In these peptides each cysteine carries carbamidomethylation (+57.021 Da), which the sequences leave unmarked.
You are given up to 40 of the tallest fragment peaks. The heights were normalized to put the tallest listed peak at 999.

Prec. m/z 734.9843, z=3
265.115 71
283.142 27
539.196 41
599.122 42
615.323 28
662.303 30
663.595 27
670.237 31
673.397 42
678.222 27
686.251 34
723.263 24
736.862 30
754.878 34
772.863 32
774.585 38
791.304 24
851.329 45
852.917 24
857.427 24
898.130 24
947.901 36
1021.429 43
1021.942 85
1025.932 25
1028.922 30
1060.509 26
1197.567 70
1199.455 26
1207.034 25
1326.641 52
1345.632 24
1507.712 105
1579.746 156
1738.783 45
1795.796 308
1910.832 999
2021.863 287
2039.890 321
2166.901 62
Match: YEN[Deamidated]GCAYFHEEEREGLAK
Posterior probability: 0.95
Monoisotopic mass: 2201.9324 Da
Mass error: -0.6 ppm
Protein: Pyridoxal-dependent decarboxylase domain-containing protein 1 (Pdxdc1, Q99K01)
Position in protein: 131-148
Measured neutral mass: 2201.931 Da
Order not shown by the fragments: C5-A6, Y7-F8, R13-A17
Annotated peaks: 673.397 is y6, 1060.509 is y9, 1197.567 is y10, 1507.712 is y12, 1738.783 is y14, 1795.796 is y15, 1910.832 is y16, 2039.890 is y17, 1028.922 is b17++, 1326.641 is y11-H2O, 2021.863 is y17-H2O, 678.222 is b6-H2O, 265.115 is a2

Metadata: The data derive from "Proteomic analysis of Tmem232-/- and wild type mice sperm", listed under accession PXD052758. Taxonomy: Mus musculus. The sample: material: sperm from caudal epididymis; time: 8 weeks old; multiplexed genotypes: Tmem232 knockout and wild type. Digestion of the proteins employed trypsin. Spectrometer: timsTOF Pro. These are deconvoluted peaks, so an ion of higher charge, the precursor included, can appear at its 1+ m/z.